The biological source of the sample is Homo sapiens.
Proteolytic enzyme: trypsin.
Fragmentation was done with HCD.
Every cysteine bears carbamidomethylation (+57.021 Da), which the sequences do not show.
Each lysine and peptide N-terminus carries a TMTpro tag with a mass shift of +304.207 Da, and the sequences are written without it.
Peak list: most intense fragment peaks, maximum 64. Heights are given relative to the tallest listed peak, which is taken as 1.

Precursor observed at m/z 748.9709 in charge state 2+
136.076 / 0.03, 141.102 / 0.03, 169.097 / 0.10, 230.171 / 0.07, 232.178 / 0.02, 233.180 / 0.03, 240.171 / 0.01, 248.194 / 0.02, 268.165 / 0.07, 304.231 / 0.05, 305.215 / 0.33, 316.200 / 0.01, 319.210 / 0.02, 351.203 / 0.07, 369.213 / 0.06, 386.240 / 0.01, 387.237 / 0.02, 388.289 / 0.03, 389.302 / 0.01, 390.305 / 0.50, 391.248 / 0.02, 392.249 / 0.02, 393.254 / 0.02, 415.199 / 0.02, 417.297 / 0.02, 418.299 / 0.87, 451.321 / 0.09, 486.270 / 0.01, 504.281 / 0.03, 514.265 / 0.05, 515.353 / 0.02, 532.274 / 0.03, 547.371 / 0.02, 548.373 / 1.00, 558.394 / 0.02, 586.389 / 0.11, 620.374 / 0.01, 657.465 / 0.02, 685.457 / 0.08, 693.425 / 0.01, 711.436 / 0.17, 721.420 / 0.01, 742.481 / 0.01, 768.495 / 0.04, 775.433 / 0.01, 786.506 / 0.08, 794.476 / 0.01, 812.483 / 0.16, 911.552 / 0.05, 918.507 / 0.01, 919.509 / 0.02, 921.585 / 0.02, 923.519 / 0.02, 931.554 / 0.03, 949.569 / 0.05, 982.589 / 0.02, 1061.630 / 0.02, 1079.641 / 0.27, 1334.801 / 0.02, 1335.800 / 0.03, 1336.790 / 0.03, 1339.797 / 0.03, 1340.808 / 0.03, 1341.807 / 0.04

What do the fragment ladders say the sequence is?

Taking the precursor at m/z 748.9709 with its charge of 2+, we get a neutral mass of 1495.927 Da.

The y-ion series, read from the C-terminus, with a start of 19.018 (water plus a proton):
y1 451.321: +432.303 = K(+304.21)
y2 548.373: +97.052 = P
y3 711.436: +163.063 = Y
y4 812.483: +101.047 = T
y5 911.552: +99.069 = V
y6 982.589: +71.037 = A
y7 1079.641: +97.052 = P
From: last y ion; to: whole peptide (MH+); difference: 417.29 = L/I with the terminal +304.21

In the b series, reading runs from the N-terminus and begins at a proton (1.007):
b1 418.299: +417.292 = L/I with the terminal +304.21
b2 515.353: +97.054 = P
b3 586.389: +71.036 = A
b4 685.457: +99.068 = V
b5 786.506: +101.049 = T
b6 949.569: +163.063 = Y
Interval from the last b ion to the full peptide (MH+ less H2O): 529.35 = a gap that fits K(+304.21) + P (order open)

Sequence matched: IPAVTYPK (theoretical mass 1495.926 Da). The masses do not tell L from I, so that choice is not read from the ladders.

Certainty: 0.99
Annotated peaks:
  451.321 y1
  548.373 y2
  711.436 y3
  812.483 y4
  911.552 y5
  982.589 y6
  1079.641 y7
  418.299 b1
  515.353 b2
  586.389 b3
  685.457 b4
  786.506 b5
  949.569 b6
  693.425 y3-H2O
  794.476 y4-H2O
  1061.630 y7-H2O
  768.495 b5-H2O
  931.554 b6-H2O
  390.305 a1
  558.394 a3
  657.465 a4
  141.102 internal PA-CO
  169.097 internal PA
  268.165 internal PAV
  369.213 internal PAVT
  532.274 internal PAVTY
  136.076 imm. Y
  305.215 cleaved tag